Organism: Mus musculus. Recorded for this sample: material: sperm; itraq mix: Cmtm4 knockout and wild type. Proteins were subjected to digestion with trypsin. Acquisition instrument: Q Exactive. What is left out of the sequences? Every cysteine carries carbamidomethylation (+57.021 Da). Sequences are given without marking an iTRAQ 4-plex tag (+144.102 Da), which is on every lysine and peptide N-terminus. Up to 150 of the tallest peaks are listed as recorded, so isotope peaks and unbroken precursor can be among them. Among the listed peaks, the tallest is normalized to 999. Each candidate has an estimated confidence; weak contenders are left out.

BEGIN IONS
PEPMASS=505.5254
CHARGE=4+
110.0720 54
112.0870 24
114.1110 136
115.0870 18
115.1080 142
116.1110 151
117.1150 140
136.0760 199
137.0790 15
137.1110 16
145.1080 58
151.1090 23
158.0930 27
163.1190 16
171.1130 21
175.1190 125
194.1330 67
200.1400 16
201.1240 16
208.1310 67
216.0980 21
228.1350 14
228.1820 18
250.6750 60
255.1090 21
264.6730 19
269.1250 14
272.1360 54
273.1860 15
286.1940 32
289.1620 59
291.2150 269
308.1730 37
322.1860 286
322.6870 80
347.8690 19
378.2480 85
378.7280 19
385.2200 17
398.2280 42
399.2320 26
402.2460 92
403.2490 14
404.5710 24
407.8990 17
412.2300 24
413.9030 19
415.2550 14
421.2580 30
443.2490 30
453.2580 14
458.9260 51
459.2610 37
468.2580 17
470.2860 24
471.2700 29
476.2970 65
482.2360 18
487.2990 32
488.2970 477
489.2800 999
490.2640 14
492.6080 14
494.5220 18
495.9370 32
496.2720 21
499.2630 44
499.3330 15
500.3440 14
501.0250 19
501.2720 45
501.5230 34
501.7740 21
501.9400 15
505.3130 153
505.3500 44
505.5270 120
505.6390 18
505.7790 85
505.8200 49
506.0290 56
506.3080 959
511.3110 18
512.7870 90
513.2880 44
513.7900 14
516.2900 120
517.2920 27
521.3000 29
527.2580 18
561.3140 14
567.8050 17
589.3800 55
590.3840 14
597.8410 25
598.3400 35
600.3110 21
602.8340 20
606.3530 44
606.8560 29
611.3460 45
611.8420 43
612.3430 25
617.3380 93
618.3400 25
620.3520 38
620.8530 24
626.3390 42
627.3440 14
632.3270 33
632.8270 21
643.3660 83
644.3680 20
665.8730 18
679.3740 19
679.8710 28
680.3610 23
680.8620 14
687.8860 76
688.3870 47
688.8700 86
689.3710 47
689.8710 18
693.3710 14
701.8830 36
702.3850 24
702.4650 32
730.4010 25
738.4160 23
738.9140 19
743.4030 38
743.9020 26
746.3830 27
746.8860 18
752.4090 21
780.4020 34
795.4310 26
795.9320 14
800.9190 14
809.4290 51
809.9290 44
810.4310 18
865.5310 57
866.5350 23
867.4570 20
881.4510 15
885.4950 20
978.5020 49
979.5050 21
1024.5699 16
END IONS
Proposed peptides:
1. RNLDIERPTYTNLNR	very strong
Matched intensity: 46%
Backbone bonds with an ion: 14 of 14
Stretches of unproven order: none
Interpreted peaks: 175.1190 -> y_1; 289.1620 -> y_2; 402.2460 -> y_3; 516.2900 -> y_4; 617.3380 -> y_5; 780.4020 -> y_6; 881.4510 -> y_7; 978.5020 -> y_8; 567.8050 -> y_9^2+; 632.3270 -> y_10^2+; 688.8700 -> y_11^2+; 746.3830 -> y_12^2+; 151.1090 -> b_1^2+; 415.2550 -> b_2; 208.1310 -> b_2^2+; 264.6730 -> b_3^2+; 643.3660 -> b_4; 322.1860 -> b_4^2+; 378.7280 -> b_5^2+; 885.4950 -> b_6; 443.2490 -> b_6^2+; 521.3000 -> b_7^2+; 347.8690 -> b_7^3+; 620.3520 -> b_9^2+; 413.9030 -> b_9^3+; 701.8830 -> b_10^2+; 468.2580 -> b_10^3+; 752.4090 -> b_11^2+; 501.9400 -> b_11^3+; 809.4290 -> b_12^2+; 158.0930 -> y_1-17; 272.1360 -> y_2-17; 385.2200 -> y_3-17; 499.2630 -> y_4-17; 600.3110 -> y_5-17; 680.3610 -> y_11-17^2+; 398.2280 -> b_2-17; 511.3110 -> b_3-17; 626.3390 -> b_4-17; 1024.5699 -> b_7-17; 512.7870 -> b_7-17^2+; 561.3140 -> b_8-17^2+; 611.3460 -> b_9-18^2+; 693.3710 -> b_10-17^2+; 743.4030 -> b_11-18^2+; 800.9190 -> b_12-17^2+; 500.3440 -> a_3; 501.0250 -> parent-18^4+; 501.2720 -> parent-17^4+; 505.5270 -> parent^4+; 200.1400 -> internal-NL-28; 216.0980 -> internal-TN; 228.1350 -> internal-NL; 112.0870 -> imm. R-17; 136.0760 -> imm. Y; 145.1080 -> cleaved tag; 114.1110 -> reporter; 115.1080 -> reporter; 116.1110 -> reporter; 117.1150 -> reporter; 137.0790 -> imm. Y M+1; 322.6870 -> b_4^2+ M+1; 403.2490 -> y_3 M+1; 501.5230 -> parent-17^4+ M+1; 501.7740 -> parent-17^4+ M+2; 505.7790 -> parent^4+ M+1; 506.0290 -> parent^4+ M+2; 513.2880 -> b_7-17^2+ M+1; 513.7900 -> b_7-17^2+ M+2; 517.2920 -> y_4 M+1; 611.8420 -> b_9-18^2+ M+1; 612.3430 -> b_9-18^2+ M+2; 618.3400 -> y_5 M+1; 620.8530 -> b_9^2+ M+1; 627.3440 -> b_4-17 M+1; 632.8270 -> y_10^2+ M+1; 644.3680 -> b_4 M+1; 680.8620 -> y_11-17^2+ M+1; 689.3710 -> y_11^2+ M+1; 689.8710 -> y_11^2+ M+2; 702.3850 -> b_10^2+ M+1; 743.9020 -> b_11-18^2+ M+1; 746.8860 -> y_12^2+ M+1; 809.9290 -> b_12^2+ M+1; 810.4310 -> b_12^2+ M+2; 979.5050 -> y_8 M+1